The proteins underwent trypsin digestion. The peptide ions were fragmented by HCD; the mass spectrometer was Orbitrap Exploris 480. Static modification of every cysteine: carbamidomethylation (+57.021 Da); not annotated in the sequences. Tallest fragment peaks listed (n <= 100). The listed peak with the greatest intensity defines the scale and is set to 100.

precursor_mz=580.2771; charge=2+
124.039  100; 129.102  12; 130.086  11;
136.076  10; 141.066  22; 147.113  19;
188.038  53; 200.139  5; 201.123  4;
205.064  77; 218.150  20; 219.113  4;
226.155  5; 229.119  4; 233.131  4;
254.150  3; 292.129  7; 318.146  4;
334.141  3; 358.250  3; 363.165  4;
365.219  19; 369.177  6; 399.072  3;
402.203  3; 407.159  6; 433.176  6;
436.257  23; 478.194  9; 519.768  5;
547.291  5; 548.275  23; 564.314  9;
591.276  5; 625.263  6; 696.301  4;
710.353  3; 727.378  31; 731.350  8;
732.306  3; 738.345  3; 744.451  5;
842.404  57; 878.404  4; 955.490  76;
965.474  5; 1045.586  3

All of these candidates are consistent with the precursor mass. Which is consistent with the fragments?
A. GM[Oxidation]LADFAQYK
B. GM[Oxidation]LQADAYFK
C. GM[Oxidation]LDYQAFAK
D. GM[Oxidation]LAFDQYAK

The peptide is GM[Oxidation]LDYQAFAK (C). Number of matched b and y ions: 5 for A, 5 for B, 11 for C and 6 for D.

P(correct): 0.99
Ions assigned:
147.113	y1
218.150	y2
365.219	y3
436.257	y4
564.314	y5
727.378	y6
842.404	y7
955.490	y8
205.064	b2
318.146	b3
433.176	b4
129.102	y1-H2O
130.086	y1-NH3
200.139	y2-H2O
201.123	y2-NH3
547.291	y5-NH3
710.353	y6-NH3
141.066	b2-CH4SO
254.150	b3-CH4SO
369.177	b4-CH4SO
878.404	b8-CH4SO
548.275	parent-CH4SO(2+)
219.113	int AF
229.119	int LD
292.129	int YQ
363.165	int YQA
407.159	int DYQ
478.194	int DYQA
136.076	Y immonium